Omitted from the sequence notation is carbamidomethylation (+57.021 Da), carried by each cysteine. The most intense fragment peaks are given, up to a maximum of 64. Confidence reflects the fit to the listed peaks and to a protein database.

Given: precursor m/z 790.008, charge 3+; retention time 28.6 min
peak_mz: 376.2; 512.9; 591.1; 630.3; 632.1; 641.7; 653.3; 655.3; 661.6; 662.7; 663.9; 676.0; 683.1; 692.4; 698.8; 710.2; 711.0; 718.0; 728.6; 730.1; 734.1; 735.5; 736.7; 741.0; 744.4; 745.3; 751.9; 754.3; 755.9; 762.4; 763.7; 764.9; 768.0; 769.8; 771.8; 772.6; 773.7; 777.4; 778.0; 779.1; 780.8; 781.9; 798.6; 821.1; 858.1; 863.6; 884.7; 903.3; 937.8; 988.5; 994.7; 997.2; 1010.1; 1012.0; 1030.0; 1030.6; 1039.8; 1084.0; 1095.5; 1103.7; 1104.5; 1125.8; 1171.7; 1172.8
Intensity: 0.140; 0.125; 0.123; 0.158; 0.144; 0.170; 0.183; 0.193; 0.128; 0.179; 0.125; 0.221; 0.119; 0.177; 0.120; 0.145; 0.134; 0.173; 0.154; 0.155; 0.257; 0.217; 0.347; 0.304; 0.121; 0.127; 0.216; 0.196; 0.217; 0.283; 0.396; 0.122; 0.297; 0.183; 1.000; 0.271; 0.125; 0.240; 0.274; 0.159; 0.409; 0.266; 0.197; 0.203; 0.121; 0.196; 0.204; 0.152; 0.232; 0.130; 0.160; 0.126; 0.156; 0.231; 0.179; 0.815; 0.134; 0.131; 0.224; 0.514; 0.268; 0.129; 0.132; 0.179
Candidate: GGSSSGGGYGSGGGGSSSVKGSSGEAFGS 45%
Precursor neutral mass: 2367.002 Da
Peaks accounted for: 376.2: b5, 710.2: b9, 741.0: y8, 858.1: b22²⁺, 994.7: b25²⁺, 997.2: y24²⁺, 1030.0: b26²⁺, 1084.0: y26²⁺, 1103.7: b27²⁺

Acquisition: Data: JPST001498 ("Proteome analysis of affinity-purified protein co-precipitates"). The sample was sourced from Mus musculus. Recorded for this sample: strain: 3T3-L1; material: pre-adipocyte cells; treatment: empty vector control; extract: tandem affinity purification (anti-FLAG then anti-JMJD1A). Digested with trypsin. Spectrometer: LTQ Orbitrap Elite. Fragments were measured at unit resolution, so match them within 0.5 m/z.